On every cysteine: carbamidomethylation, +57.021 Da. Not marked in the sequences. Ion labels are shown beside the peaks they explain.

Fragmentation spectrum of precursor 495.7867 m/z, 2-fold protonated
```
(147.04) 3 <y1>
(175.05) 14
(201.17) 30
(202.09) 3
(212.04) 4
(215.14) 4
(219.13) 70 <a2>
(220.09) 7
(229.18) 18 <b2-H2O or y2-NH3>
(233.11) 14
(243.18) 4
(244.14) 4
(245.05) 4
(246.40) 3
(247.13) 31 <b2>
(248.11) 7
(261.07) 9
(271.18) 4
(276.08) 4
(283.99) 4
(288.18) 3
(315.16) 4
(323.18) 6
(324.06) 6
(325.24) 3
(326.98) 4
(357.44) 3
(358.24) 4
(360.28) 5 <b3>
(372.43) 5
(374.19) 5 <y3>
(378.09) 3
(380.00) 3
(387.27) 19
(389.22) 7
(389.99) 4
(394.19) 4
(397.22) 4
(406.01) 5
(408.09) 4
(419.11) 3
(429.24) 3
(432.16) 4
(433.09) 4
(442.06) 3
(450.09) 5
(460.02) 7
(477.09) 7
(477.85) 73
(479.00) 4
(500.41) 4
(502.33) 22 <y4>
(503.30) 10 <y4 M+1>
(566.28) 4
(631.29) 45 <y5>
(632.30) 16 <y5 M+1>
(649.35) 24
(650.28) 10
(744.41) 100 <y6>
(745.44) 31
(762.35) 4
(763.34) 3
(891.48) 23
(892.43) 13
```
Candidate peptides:
1) DMLEKKVK - 99%
Molecular formula: C43H79N11O13S
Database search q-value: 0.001
Organism: Homo sapiens
Residues whose order the peaks leave open: D1-M2, K6-V7

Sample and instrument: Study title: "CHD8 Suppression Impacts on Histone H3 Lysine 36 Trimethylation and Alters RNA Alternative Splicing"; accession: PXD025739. The analysed material came from Homo sapiens. Recorded for this sample: strain: iPSC-derived neural progenitor line GM8330-8; material: nuclear fraction; treatment: CHD8 immunoprecipitation (antibody NB100-60417, N-terminal); extract: co-immunoprecipitate, in-gel trypsin digest. Cleavage enzyme: trypsin. Peptides were fragmented with HCD and the spectra were recorded on Orbitrap Fusion. The fragment scans are low resolution (about ±0.5 m/z).